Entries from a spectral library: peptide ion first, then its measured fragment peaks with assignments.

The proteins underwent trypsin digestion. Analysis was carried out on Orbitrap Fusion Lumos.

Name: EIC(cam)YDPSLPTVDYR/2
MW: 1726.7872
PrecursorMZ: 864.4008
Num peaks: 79
167.081 18 int(PS-H2O)
175.119 47 y1+
185.092 13 int(PS)
185.164 35
197.128 33
199.107 16 int(PT)
205.097 14
213.087 11 int(DP)
213.160 18
215.139 95 a2+
225.123 29 b2-H2O+
230.077 13
230.113 89
233.092 11
242.150 11
243.133 27 b2+
252.171 11
260.107 15
274.122 12 int(IC(cam))
279.080 24
280.165 29 int(PSL-H2O)
294.145 30
296.106 118 int(C(cam)Y-CO)
298.176 15 int(PSL)
307.075 11
312.156 12
321.156 18 y2-NH3+
324.101 44 int(C(cam)Y)
327.204 13
329.146 44
338.183 394 y2+
343.198 57
357.157 12
385.153 108 b3-H2O+
400.255 65
403.165 40 b3+
413.203 37 int(DPSL)
421.119 17
422.103 13
427.222 12
428.214 12
439.128 179 int(C(cam)YD)
442.229 26
453.210 27 y3+
461.225 14
487.288 46
542.249 13
576.266 13 int(PTVDY)
600.384 21
602.309 10
653.326 16 y5+
715.404 39
732.374 12 y6-H2O+
733.354 38 y6-NH3+
750.380 318 y6+
777.360 13
778.375 20
816.445 41
847.422 12
848.401 12
929.533 42
950.496 52 y8+
1003.523 19
1028.595 39
1029.532 56 y9-H2O+
1047.548 999 y9+
1104.562 16
1125.600 12
1141.615 20
1142.624 151
1145.561 13
1162.571 108 y10+
1188.638 58
1270.722 12
1271.712 28
1287.713 12
1325.644 60 y11+
1384.801 14
1485.677 36 y12+
Chance of being right: 99%

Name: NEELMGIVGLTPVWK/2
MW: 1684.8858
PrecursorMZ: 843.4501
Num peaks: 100
147.112 121 y1+
155.081 85
169.134 92
171.113 74
175.119 315
183.113 67
183.149 74
185.092 73
197.128 171
199.108 64
200.139 64
201.087 69
201.123 128
204.134 65
211.144 67
213.087 161
215.139 192
216.098 204 a2+
217.136 64
226.082 104 b2-H2O+
228.134 127
229.118 78
234.107 73
240.133 63
242.149 56
243.134 100
244.092 603 b2+
254.150 81
270.109 107
272.167 57
282.114 46
299.101 66
299.172 61
303.177 64
312.156 75
315.178 50 y2-H2O+
316.129 193
316.165 54 y2-NH3+
317.175 318
319.161 71
327.131 49
333.192 426 y2+
342.109 72
354.171 45
355.202 47
356.107 84 b3-NH3+
360.122 117
371.165 102
372.176 50 int(EEL)
373.135 651 b3+
382.158 60
383.206 89 int(PVW)
385.252 68
401.220 55 int(MGIV)
411.203 73
413.185 50
429.214 124
441.248 58
458.269 103
469.187 64 b4-NH3+
486.218 115 b4+
498.234 57
529.312 999 y4+
540.251 65
554.279 59
558.255 110
593.281 62
612.344 61 y5-H2O+
619.219 64
630.359 276 y5+
635.263 98
654.345 80
657.398 120
693.272 45
701.393 283
706.255 61
772.430 65
800.464 346 y7+
812.411 53
814.479 372
845.380 75
869.476 268
871.436 52
899.527 230 y8+
926.499 321
927.535 182
928.552 73
959.455 62
1014.586 520
1039.594 80
1069.636 283 y10+
1077.507 54
1127.670 260
1167.436 77
1200.658 110
1209.523 49
1251.671 85
1256.717 140
1313.751 63 y12+
1570.628 283
Chance of being right: 99%

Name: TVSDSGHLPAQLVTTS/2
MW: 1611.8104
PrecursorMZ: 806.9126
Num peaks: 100
157.094 54
173.129 255 a2+
175.108 68 int(TT-CO)
181.097 29
183.149 144 int(LP-CO)
185.092 90 int(TT-H2O)
189.087 40 y2-H2O+
195.113 33
201.124 162 b2+
203.103 145 int(TT)
207.098 102 y2+
211.144 66 int(LP)
226.155 62
227.104 29
246.109 41
257.161 40
258.145 59
272.125 107
275.172 50
278.151 57
284.161 28
290.136 39 y3-H2O+
296.197 33
297.157 47 int(PAQ)
308.146 62 y3+
323.208 78
356.146 40
375.203 235
390.199 30
410.241 37 int(LPAQ)
446.258 31
469.231 28
473.182 31
505.226 41
509.312 29 int(PAQLV)
553.306 33 y11-H2O++
554.774 29
574.249 67
581.307 29
597.265 145
600.351 69
656.305 92 a7+
666.291 27 b7-H2O+
684.296 240 b7+
697.404 189
702.343 78
734.336 30
753.381 52
769.384 138 a8+
779.370 63 b8-H2O+
782.374 50
788.445 44
789.427 31
794.462 141
797.380 643 b8+
810.485 88
830.440 52
865.423 127
865.752 52
888.496 29
893.413 302
898.084 40
898.430 35
904.453 42
945.464 48
946.445 36
965.469 243 b10+
978.499 48
982.495 165
992.480 46
1006.492 185
1013.487 82
1013.974 49
1047.508 67
1056.499 35
1063.003 45
1065.529 56 a11+
1074.507 44
1075.524 179 b11-H2O+
1089.524 88
1093.531 999 b11+
1105.563 63
1108.529 65
1116.534 115
1173.562 64
1178.608 104
1188.598 205 b12-H2O+
1203.567 85
1206.609 616 b12+
1293.611 41
1302.618 34
1305.683 273 b13+
1373.650 49
1428.686 98
1525.734 81
1840.876 131
2006.962 57
2104.996 68
2123.013 256
2220.055 210
Chance of being right: 99%

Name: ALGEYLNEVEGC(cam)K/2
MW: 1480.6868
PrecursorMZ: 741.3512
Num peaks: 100
129.102 239 y1-H2O+
130.087 111 y1-NH3+
133.043 62 Imm-C(cam)
136.076 635 Imm-Y
147.113 203 y1+
157.134 827 a2+
167.082 74
171.113 133 int(LG)
175.119 142
181.097 68
183.113 69
183.149 106
185.129 551 b2+
186.033 60
186.088 64
187.072 212 int(GE)
197.129 77
199.181 117
200.139 80 int(LN-CO)
201.124 93 int(EV-CO)
204.135 72
211.145 96
214.119 134
221.129 115
228.135 129 int(LN)
229.119 201 int(EV)
240.134 60
242.150 299 b3+
244.093 172 int(NE)
245.077 75
249.160 104 int(YL-CO)
255.144 59
265.118 74 int(EY-CO)
272.171 55
277.156 69 int(YL)
280.167 56
293.113 100 int(EY)
300.156 175 int(LGE)
307.144 253 y2+
311.146 129
320.090 75
326.146 127
329.116 92
340.152 59 int(EVE-H2O)
342.178 69
343.161 100 int(NEV)
343.199 127 a4+
350.135 234 int(GEY)
351.203 71
357.108 124
357.177 97 int(LNE)
358.162 138 int(EVE)
364.165 552 y3+
369.177 126
371.194 157 b4+
397.222 59
408.187 78
414.129 68
418.182 88 y7++
425.217 87
452.249 78
463.217 65 int(LGEY)
475.196 248 y4-H2O+
483.152 127
493.208 601 y4+
506.266 60
520.238 76 int(EYLN)
523.286 85
532.226 84
549.251 59
560.234 58
571.320 833
592.276 480 y5+
622.356 63
631.285 60
670.873 58
684.399 62
689.275 57
703.306 101 y6-H2O+
712.310 100
721.317 262 y6+
732.339 65 precursor-H2O++
760.344 55
771.436 58
815.437 79
818.335 139 y7-NH3+
825.390 61
835.361 999 y7+
868.486 735
931.426 73 y8-NH3+
940.423 73
948.444 758 y8+
1011.461 87
1025.584 57
1111.507 635 y9+
1124.531 57
1240.555 119 y10+
1254.647 92
1279.584 79
1297.571 733 y11+
Chance of being right: 99%

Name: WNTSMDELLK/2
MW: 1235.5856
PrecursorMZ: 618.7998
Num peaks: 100
120.080 58
129.102 119 y1-H2O+
130.086 52 y1-NH3+
131.118 30
132.081 28
133.043 177
136.076 44
143.117 17
147.112 152 y1+
155.081 33
159.091 252 Imm-W
167.081 25
170.060 77
171.113 19
175.119 54
182.092 89
183.113 18
183.149 18
185.092 20
187.087 25
187.144 14
190.068 33
199.181 16
200.103 170
201.123 16
214.097 60
215.139 27
216.097 16
228.135 24
243.134 16
244.166 17
245.076 28
246.127 34
257.095 22
259.123 37
260.197 52 y2+
268.166 25
271.121 17
272.107 37
272.174 19
274.122 104
278.114 17
284.103 98 b2-NH3+
285.193 19
289.133 108
290.117 67
292.132 19
295.177 115
296.161 85
301.130 27 b2+
304.163 28
307.144 842
307.187 30
313.187 300
327.132 17
329.219 14
343.208 57
345.159 20
358.163 27
360.135 22
364.198 47
365.182 40
373.281 45 y3+
382.210 13
420.228 370
427.213 34
428.197 22
431.260 35
445.223 27
455.207 95
456.192 34
463.148 22
473.218 181
491.265 95
502.324 38 y4+
510.303 21
511.290 26
570.293 18
583.302 48
584.282 28
585.262 18
601.313 618
602.297 999
657.355 37
659.421 19
748.391 54 y6+
760.417 18
781.390 13
829.278 16
835.424 93 y7+
888.458 31
918.456 13 y8-H2O+
936.470 133 y8+
942.405 13
1022.511 21
1032.506 18 y9-H2O+
1033.495 27 y9-NH3+
1034.476 13
1050.513 87 y9+
1109.479 22
Chance of being right: 99%

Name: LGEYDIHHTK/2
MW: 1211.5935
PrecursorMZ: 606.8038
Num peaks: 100
129.102 269 y1-H2O+
130.086 104 y1-NH3+
136.075 191 Imm-Y
141.066 37
143.117 92 a2+
147.112 238 y1+
159.076 70 int(GE-CO)
171.076 48
171.112 362 b2+
175.119 128
186.087 31
187.071 162 int(GE)
200.139 31
203.102 36
204.134 43
212.103 30
216.097 37
226.119 36
230.149 50 y2-H2O+
239.114 123 int(HT)
239.153 37
244.165 41
247.107 37
247.130 31 int(HH-CO)
248.160 228 y2+
251.150 41 int(IH)
261.155 53
265.118 71
272.164 55
275.125 210 int(HH)
279.096 60 int(YD)
300.155 257 b3+
314.134 35
315.202 284
318.183 33 y5++
350.134 41 int(GEY)
366.176 90 int(DIH)
367.209 290 y3-H2O+
376.172 34 int(HHT)
385.219 473 y3+
388.212 101
390.128 32
394.182 30
421.185 54
430.231 44
435.224 31
465.160 81 int(GEYD)
475.237 36
489.258 86 int(IHHT)
501.244 48
503.208 36
504.265 156 y4-H2O+
521.743 44 y8++
522.277 401 y4+
529.241 70 int(YDIH)
531.277 46
532.253 68
560.236 30 b5-H2O+
578.243 82 b5+
584.266 48
588.277 40
589.290 76
604.283 38
617.352 71 y5-H2O+
635.360 305 y5+
638.302 66
658.281 34
666.299 88
670.279 36
672.353 30
687.309 73
715.303 169
732.374 85 y6-H2O+
750.382 447 y6+
767.344 105
777.325 31
783.375 38
795.343 46
800.390 49 a7+
824.358 137
828.387 68 b7+
848.409 51
852.363 123
853.379 33
895.432 247 y7-H2O+
913.447 798 y7+
935.397 30
937.438 73
953.407 76
965.449 43 b8+
969.427 36
971.403 36
1005.457 98
1024.488 303 y8-H2O+
1042.491 163 y8+
1063.487 31
1081.502 283 y9-H2O+
1083.486 57
1099.511 999 y9+
1194.576 136
Chance of being right: 99%